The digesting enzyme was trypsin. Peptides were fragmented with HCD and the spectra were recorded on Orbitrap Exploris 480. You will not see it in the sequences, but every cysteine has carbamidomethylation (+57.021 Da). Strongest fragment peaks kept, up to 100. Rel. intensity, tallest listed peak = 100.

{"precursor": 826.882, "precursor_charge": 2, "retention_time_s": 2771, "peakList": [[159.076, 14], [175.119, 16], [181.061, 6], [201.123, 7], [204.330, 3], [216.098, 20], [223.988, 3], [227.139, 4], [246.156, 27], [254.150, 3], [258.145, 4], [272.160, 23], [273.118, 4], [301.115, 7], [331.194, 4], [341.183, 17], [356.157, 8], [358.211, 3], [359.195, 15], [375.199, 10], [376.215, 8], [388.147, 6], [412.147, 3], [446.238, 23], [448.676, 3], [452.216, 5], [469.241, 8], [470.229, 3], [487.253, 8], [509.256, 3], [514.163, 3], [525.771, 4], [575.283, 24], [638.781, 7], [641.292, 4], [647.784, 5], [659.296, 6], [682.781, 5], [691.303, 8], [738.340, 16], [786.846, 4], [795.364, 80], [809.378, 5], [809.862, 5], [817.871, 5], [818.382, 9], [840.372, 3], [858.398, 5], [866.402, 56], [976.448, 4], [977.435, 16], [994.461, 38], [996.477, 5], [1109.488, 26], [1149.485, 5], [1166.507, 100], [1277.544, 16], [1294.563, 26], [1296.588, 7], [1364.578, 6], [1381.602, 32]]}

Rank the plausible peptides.
TGLSQGDQAGYEAEAR - 99%

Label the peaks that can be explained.
175.119	y(1)
246.156	y(2)
375.199	y(3)
446.238	y(4)
575.283	y(5)
738.340	y(6)
795.364	y(7)
866.402	y(8)
994.461	y(9)
1109.488	y(10)
1166.507	y(11)
1294.563	y(12)
647.784	y(12)^2
1381.602	y(13)
691.303	y(13)^2
159.076	b(2)
272.160	b(3)
359.195	b(4)
487.253	b(5)
659.296	b(7)
858.398	b(9)
976.448	y(9)-18
977.435	y(9)-17
1149.485	y(11)-17
1277.544	y(12)-17
638.781	y(12)-18^2
1364.578	y(13)-17
254.150	b(3)-18
341.183	b(4)-18
469.241	b(5)-18
470.229	b(5)-17
641.292	b(7)-18
817.871	precursor-18^2
201.123	internal LS
216.098	internal SQ
258.145	internal GLS
273.118	internal SQG
301.115	internal QGD
388.147	internal SQGD

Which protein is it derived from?
Trifunctional enzyme subunit alpha, mitochondrial (RvY_16935-1, A0A1D1W0A0, Ramazzottius varieornatus), residues 326 to 341.